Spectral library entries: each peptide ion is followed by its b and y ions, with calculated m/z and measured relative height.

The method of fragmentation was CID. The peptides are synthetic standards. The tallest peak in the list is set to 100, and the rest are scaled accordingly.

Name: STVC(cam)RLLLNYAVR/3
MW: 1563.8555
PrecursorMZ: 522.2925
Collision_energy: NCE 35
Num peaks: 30
175.119 3 y(1)
189.087 7 b(2)
254.648 1 y(4)++
274.187 7 y(2)
288.155 1 b(3)
302.647 2 b(5)++
311.669 6 y(5)++
345.224 30 y(3)
359.189 8 b(6)++
368.211 14 y(6)++
415.731 22 b(7)++
424.753 5 y(7)++
448.186 2 b(4)
472.273 21 b(8)++
508.288 30 y(4)
529.295 4 b(9)++
559.346 8 y(9)++
604.287 3 b(5)
610.826 23 b(10)++
622.331 53 y(5)
639.361 50 y(10)++
646.345 7 b(11)++
688.895 100 y(11)++
695.879 5 b(12)++
717.371 8 b(6)
735.415 39 y(6)
739.419 2 y(12)++
830.455 13 b(7)
848.499 3 y(7)
943.539 5 b(8)

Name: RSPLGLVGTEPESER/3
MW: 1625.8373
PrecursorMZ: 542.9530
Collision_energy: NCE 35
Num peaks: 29
175.119 1 y(1)
304.162 1 y(2)
309.148 23 y(5)++
312.695 5 b(6)++
362.229 15 b(7)++
373.669 2 y(6)++
390.740 10 b(8)++
391.194 8 y(3)
424.193 4 y(7)++
441.264 13 b(9)++
452.704 22 y(8)++
454.277 3 b(4)
502.238 4 y(9)++
505.785 70 b(10)++
511.299 8 b(5)
520.236 3 y(4)
617.289 100 y(5)
618.833 5 b(12)++
624.383 43 b(6)
662.349 3 b(13)++
692.359 2 y(13)++
723.451 35 b(7)
726.870 3 b(14)++
746.332 9 y(6)
780.473 4 b(8)
847.379 8 y(7)
881.520 1 b(9)
904.401 13 y(8)
1010.563 7 b(10)

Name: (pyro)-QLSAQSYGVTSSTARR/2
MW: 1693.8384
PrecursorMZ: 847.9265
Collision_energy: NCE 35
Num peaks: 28
312.155 17 b(3)
383.193 20 b(4)
402.257 2 y(3)
439.246 4 y(8)++
467.757 10 y(9)++
503.305 5 y(4)
511.251 22 b(5)
549.289 14 y(10)++
590.337 4 y(5)
592.805 11 y(11)++
598.283 26 b(6)
656.834 10 y(12)++
677.369 6 y(6)
692.352 18 y(13)++
735.868 19 y(14)++
760.871 9 b(15)++
761.346 83 b(7)
778.417 15 y(7)
792.410 3 y(15)++
818.368 25 b(8)
877.485 2 y(8)
917.436 100 b(9)
934.506 8 y(9)
1018.484 4 b(10)
1097.570 4 y(10)
1105.516 1 b(11)
1184.602 5 y(11)
1520.734 37 b(15)

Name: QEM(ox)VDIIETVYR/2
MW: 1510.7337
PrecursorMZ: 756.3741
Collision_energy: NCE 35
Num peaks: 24
258.108 5 b(2)
338.182 26 y(2)
390.716 1 y(6)++
405.144 6 b(3)
437.251 14 y(3)
504.212 7 b(4)
538.298 42 y(4)
554.306 2 y(9)++
619.239 6 b(5)
627.824 7 y(10)++
667.341 66 y(5)
692.345 6 y(11)++
732.323 15 b(6)
780.425 100 y(6)
845.407 9 b(7)
893.509 33 y(7)
974.450 6 b(8)
1008.536 58 y(8)
1075.498 4 b(9)
1107.604 18 y(9)
1174.566 3 b(10)
1254.640 11 y(10)
1337.629 2 b(11)
1383.682 1 y(11)

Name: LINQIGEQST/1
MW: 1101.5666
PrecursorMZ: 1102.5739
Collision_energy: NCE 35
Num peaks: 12
464.199 2 y(4)
469.277 14 b(4)
521.220 3 y(5)
582.361 40 b(5)
634.304 21 y(6)
639.382 8 b(6)
762.363 11 y(7)
768.425 35 b(7)
876.406 37 y(8)
896.484 100 b(8)
983.516 91 b(9)
989.490 1 y(9)